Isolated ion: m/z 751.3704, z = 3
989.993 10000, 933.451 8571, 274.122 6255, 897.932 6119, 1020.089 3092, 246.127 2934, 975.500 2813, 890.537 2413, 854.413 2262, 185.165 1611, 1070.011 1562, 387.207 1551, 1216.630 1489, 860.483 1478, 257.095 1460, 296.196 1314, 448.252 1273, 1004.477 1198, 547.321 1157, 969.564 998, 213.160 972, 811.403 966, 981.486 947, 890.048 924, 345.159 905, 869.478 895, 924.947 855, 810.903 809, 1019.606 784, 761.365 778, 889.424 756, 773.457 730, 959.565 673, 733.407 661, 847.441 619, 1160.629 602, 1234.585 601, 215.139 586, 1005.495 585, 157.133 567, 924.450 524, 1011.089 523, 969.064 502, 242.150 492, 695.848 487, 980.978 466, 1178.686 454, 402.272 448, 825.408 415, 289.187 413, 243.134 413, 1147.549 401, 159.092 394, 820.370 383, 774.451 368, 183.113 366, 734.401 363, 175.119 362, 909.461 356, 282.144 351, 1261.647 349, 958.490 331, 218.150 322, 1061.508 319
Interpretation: LC[Carbamidomethyl]LASSVMRSGDQNWVSVSR (very strong)
Precursor mass error: +2.5 ppm | Explained intensity: 65% | Bond coverage: 16 of 19 | Protein match: Bromodomain-containing protein 8 (BRD8, Q9H0E9) | Order taken from the database: G11-D12, S17-S19
Identified fragments:
989.993 10000 y18^2+, 933.451 8571 y17^2+, 274.122 6255 b2, 897.932 6119 y16^2+, 1020.089 3092 n/a, 246.127 2934 a2, 975.500 2813 y8, 890.537 2413 n/a, 854.413 2262 y15^2+, 185.165 1611 n/a, 1070.011 1562 y19^2+, 387.207 1551 b3, 1216.630 1489 n/a, 860.483 1478 n/a, 257.095 1460 n/a, 296.196 1314 n/a, 448.252 1273 y4, 1004.477 1198 n/a, 547.321 1157 y5, 969.564 998 n/a, 213.160 972 n/a, 811.403 966 y14^2+ isotope, 981.486 947 y18-NH3^2+, 890.048 924 n/a, 345.159 905 int C[Carbamidomethyl]LA, 869.478 895 n/a, 924.947 855 y17-NH3^2+, 810.903 809 y14^2+, 1019.606 784 n/a, 761.365 778 y13^2+, 889.424 756 y16-NH3^2+, 773.457 730 n/a, 959.565 673 n/a, 733.407 661 y6, 847.441 619 y7, 1160.629 602 n/a, 1234.585 601 y11, 215.139 586 n/a, 1005.495 585 n/a, 157.133 567 n/a, 924.450 524 y17-H2O^2+, 1011.089 523 n/a, 969.064 502 n/a, 242.150 492 n/a, 695.848 487 y12^2+, 980.978 466 y18-H2O^2+, 1178.686 454 n/a, 402.272 448 n/a, 825.408 415 n/a, 289.187 413 n/a, 243.134 413 n/a, 1147.549 401 y10, 159.092 394 Imm-W, 820.370 383 n/a, 774.451 368 n/a, 183.113 366 n/a, 734.401 363 n/a, 175.119 362 y1, 909.461 356 n/a, 282.144 351 n/a, 1261.647 349 n/a, 958.490 331 n/a, 218.150 322 n/a, 1061.508 319 n/a

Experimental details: Organism: Homo sapiens. Recorded for this sample: strain: U2OS; treatment: untreated; time: 0 h; extract: His10-SUMO-2 conjugate purification (denaturing). The protease here was trypsin. Spectra were acquired by HCD fragmentation.